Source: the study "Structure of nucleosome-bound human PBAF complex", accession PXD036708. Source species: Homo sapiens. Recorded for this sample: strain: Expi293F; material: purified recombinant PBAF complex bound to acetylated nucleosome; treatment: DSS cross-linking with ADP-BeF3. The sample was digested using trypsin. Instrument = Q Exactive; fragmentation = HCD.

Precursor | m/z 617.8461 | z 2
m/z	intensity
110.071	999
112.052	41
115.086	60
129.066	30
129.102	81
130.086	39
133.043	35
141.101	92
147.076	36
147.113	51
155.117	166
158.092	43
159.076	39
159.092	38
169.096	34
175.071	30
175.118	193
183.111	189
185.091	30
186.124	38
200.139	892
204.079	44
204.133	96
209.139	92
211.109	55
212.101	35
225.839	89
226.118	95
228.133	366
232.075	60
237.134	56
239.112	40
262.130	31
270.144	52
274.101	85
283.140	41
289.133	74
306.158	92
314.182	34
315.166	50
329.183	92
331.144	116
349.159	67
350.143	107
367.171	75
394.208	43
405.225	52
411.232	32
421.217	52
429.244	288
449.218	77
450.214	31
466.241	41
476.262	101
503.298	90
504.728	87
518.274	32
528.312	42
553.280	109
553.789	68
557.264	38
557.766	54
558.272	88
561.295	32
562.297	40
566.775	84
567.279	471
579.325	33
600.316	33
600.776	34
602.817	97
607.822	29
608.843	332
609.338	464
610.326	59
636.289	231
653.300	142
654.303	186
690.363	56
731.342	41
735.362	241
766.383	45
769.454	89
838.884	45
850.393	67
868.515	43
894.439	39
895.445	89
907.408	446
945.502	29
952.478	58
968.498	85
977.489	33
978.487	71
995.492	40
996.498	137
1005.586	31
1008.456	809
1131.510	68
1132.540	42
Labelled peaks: 110.07 [Imm-H] | 609.34 [parent-NH3 2+] | 608.84 [parent-H2O 2+] | 429.24 [y4] | 350.14 [b3-NH3] | 204.13 [y2] | 503.30 [y9 2+] | 769.45 [y7] | 129.10 [y1-H2O] | 449.22 [b4-NH3] | 367.17 [b3] | 349.16 [b3-H2O] | 690.36 [b6-NH3] | 147.11 [y1] | 315.17 [y3-NH3] | 868.52 [y8] | 528.31 [y5] | 466.24 [b4] | 283.14 [PQG internal] | 562.30 [b5-NH3] | 130.09 [y1-NH3] | 186.12 [y2-H2O] | 212.10 [b2-H2O] | 314.18 [y3-H2O] | 579.33 [b5] | 411.23 [y4-H2O] | 1005.59 [y9]
Leading candidate: QTHVIQVPQGK (prob. 95%)
Modifications: none; Precursor error: -4.3 ppm; Bonds covered: 8 of 10; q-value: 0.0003; Species: Homo sapiens; Order not shown by the fragments: Q1-T2, P8-Q9